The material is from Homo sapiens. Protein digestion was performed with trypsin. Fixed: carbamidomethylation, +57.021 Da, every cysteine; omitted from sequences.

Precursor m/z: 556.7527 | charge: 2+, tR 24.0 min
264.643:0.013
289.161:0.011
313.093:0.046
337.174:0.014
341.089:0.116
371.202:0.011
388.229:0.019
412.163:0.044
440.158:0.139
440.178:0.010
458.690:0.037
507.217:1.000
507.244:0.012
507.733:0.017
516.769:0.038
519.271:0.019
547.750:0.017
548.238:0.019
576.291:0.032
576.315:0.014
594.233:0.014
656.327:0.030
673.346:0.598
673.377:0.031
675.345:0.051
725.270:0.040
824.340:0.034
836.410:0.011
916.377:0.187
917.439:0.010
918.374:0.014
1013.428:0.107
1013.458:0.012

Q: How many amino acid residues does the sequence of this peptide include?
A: Number of residues: 9.

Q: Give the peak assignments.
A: {"289.161": "y2+ +NR", "388.229": "y3+ +V", "519.271": "y4+ +M", "576.291": "y5+ +G", "673.346": "y6+ +P", "337.174": "y6++", "916.377": "y7+ +Y(+79.97)", "458.690": "y7++", "1013.428": "y8+ +P", "507.217": "y8++", "440.158": "b3+ +VPY(+79.97)", "594.233": "b5+ +PG", "725.270": "b6+ +M", "824.340": "b7+ +V", "371.202": "y3-NH3+", "412.163": "a3+", "547.750": "prec-H2O++", "548.238": "prec-NH3++", "313.093": "internal-PY(+79.97)-CO", "341.089": "internal-PY(+79.97)"}

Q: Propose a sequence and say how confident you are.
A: VPY(+79.97)PGMVNR 0.99

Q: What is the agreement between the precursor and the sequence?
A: Taking 556.7516 as the calculated m/z, the error equals +2.0 ppm.

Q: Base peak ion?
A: The signal at m/z 507.217 is annotated y8++: the last 8 residues (PYPGMVNR), charge 2+.

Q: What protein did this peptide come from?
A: Tyrosine-protein kinase Yes (YES1, P07947), residues 471 to 479 (not unique: other genes encoding it, 1).